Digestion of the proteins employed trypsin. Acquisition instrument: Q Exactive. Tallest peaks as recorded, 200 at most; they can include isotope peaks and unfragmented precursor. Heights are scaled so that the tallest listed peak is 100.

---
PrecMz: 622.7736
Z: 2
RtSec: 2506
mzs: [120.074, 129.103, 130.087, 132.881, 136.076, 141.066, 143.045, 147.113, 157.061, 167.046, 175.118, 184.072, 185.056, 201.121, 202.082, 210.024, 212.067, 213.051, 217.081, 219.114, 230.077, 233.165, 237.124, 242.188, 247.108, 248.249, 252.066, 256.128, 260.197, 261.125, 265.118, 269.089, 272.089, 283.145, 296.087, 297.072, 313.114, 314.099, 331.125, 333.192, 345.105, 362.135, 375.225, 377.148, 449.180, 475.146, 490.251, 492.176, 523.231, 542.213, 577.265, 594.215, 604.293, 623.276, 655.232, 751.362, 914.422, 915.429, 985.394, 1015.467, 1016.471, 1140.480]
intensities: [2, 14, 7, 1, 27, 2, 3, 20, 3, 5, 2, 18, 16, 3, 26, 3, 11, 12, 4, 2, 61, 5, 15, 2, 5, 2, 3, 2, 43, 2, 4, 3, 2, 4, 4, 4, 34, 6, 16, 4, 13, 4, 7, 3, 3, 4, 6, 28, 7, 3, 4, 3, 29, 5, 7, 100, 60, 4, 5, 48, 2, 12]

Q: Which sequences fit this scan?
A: NDTYFNDDIK
Match probability: 99%
Other possibilities: nothing close

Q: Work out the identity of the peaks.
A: 147.11 y1, 260.20 y2, 375.23 y3, 490.25 y4, 604.29 y5, 751.36 y6, 914.42 y7, 1015.47 y8, 230.08 b2, 331.13 b3, 129.10 y1-H2O, 130.09 y1-NH3, 242.19 y2-H2O, 212.07 b2-H2O, 213.05 b2-NH3, 313.11 b3-H2O, 314.10 b3-NH3, 202.08 a2, 217.08 int(DT), 237.12 int(TY-CO), 247.11 int(TY-H2O), 265.12 int(TY), 345.11 int(NDD), 377.15 int(FND), 492.18 int(FNDD), 136.08 imm(Y), 915.43 y7 13C, 1016.47 y8 13C

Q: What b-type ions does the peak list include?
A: b2 and b3.

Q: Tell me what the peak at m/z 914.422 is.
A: Identity of m/z 914.422: y7 - the last 7 residues (YFNDDIK), charge 1+.

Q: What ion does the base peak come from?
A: Peak at m/z 751.362, assigned y6: the last 6 residues (FNDDIK), charge 1+.

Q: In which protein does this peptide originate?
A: Merozoite surface protein 1 (MSP1, Q8I0U8), residues 1010 to 1019.